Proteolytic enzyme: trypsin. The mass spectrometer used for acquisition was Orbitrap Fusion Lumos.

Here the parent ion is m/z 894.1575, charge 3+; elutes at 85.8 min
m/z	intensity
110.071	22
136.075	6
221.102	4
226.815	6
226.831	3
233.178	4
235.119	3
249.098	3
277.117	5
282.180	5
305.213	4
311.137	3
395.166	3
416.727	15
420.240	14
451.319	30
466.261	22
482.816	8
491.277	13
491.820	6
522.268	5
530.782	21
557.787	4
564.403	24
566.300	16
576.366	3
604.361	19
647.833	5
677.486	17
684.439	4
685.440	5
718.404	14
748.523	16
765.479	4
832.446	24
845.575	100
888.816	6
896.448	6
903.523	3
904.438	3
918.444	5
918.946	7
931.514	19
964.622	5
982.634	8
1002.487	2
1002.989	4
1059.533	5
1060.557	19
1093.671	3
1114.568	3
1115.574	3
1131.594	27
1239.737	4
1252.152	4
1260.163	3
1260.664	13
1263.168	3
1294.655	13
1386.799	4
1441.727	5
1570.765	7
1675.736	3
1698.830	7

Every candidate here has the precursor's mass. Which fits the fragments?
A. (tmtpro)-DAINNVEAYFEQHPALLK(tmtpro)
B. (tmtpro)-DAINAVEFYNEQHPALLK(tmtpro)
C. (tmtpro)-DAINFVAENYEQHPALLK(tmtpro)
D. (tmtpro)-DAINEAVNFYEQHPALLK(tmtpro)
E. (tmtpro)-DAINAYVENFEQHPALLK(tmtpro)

The answer is (tmtpro)-DAINNVEAYFEQHPALLK(tmtpro), option A. In terms of matched b and y ions, the counts are 24 for A, 19 for B, 18 for C, 20 for D and 20 for E.

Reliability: 0.99
Peak identities: 845.575 y5, 451.319 y1, 1131.594 b8, 564.403 y2, 832.446 b5, 110.071 immonium H, 604.361 b3, 1060.557 b7, 931.514 b6, 677.486 y3, 748.523 y4, 420.240 b1, 718.404 b4, 1294.655 b9, 491.277 b2, 982.634 y6, 1698.830 b12, 1570.765 b11, 918.946 b13²⁺+i, 136.075 immonium Y, 491.820 y6²⁺, 282.180 int PAL, 918.444 b13²⁺, 1441.727 b10, 277.117 int FE, 305.213 tag ion, 1002.989 b15²⁺+i, 1239.737 y8, 1386.799 y9, 311.137 int YF, 903.523 a6, 395.166 int EQH, 1115.574 b17²⁺, 1093.671 y7-NH3, 576.366 a3, 1114.568 b8-NH3, 235.119 int HP, 1002.487 b15²⁺